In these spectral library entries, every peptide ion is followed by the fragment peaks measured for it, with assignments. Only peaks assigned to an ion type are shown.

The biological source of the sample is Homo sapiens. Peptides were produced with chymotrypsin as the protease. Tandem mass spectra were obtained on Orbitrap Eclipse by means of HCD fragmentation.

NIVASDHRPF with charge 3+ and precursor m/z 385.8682
pic 120.08 / 93 = Imm-F
pic 166.09 / 42 = y1
pic 200.14 / 100 = a2
pic 278.65 / 37 = y4++
pic 370.68 / 23 = y6-H2O++
pic 379.68 / 64 = y6++
pic 415.20 / 80 = y7++
pic 419.24 / 25 = y3
pic 556.30 / 89 = y4
pic 671.32 / 24 = y5
pic 758.36 / 66 = y6
pic 829.39 / 30 = y7
Est. probability: 0.99

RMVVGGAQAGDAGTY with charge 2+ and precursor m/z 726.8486
pic 136.08 / 31 = Imm-Y
pic 159.08 / 11 = int. GT
pic 182.08 / 41 = y1
pic 230.11 / 16 = int. AGT
pic 265.12 / 14 = y2-H2O
pic 283.13 / 33 = y2
pic 322.14 / 32 = y3-H2O
pic 336.18 / 12 = b7++
pic 387.22 / 18 = b3
pic 435.73 / 17 = b9++
pic 486.29 / 19 = b4
pic 521.76 / 18 = b11++
pic 600.33 / 16 = b6
pic 671.37 / 35 = b7
pic 799.43 / 54 = b8
pic 870.45 / 29 = b9
pic 1042.51 / 100 = b11
pic 1113.55 / 51 = b12
pic 1170.56 / 36 = b13
pic 1171.57 / 38 = b13 isotope
Est. probability: 0.99

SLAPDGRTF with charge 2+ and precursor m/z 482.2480
pic 120.08 / 7 = Imm-F
pic 141.10 / 3 = int. AP-CO
pic 166.09 / 4 = y1
pic 169.10 / 2 = int. AP
pic 173.13 / 96 = a2
pic 185.09 / 3 = int. PD-CO
pic 201.12 / 50 = b2
pic 213.09 / 3 = int. PD
pic 254.15 / 1 = b3-H2O
pic 267.13 / 1 = y2
pic 272.16 / 9 = b3
pic 337.67 / 3 = y6-H2O++
pic 346.67 / 79 = y6++
pic 382.19 / 8 = y7++
pic 426.21 / 2 = int. PDGR
pic 480.26 / 41 = y4
pic 595.28 / 42 = y5
pic 674.32 / 3 = y6-H2O
pic 675.31 / 2 = y6-NH3
pic 692.34 / 100 = y6
pic 763.37 / 40 = y7
Est. probability: 0.99

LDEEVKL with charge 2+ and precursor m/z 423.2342
pic 132.10 / 10 = y1
pic 201.12 / 44 = a2
pic 229.12 / 39 = b2
pic 243.17 / 8 = y2-NH3
pic 260.20 / 96 = y2
pic 356.11 / 9 = int. DEE-H2O
pic 358.16 / 16 = b3
pic 359.27 / 32 = y3
pic 374.12 / 100 = int. DEE
pic 470.30 / 11 = y4-H2O
pic 473.19 / 18 = int. DEEV
pic 488.31 / 10 = y4
pic 599.34 / 15 = y5-H2O
pic 617.35 / 32 = y5
pic 714.37 / 10 = b6
pic 732.38 / 69 = y6
Est. probability: 0.99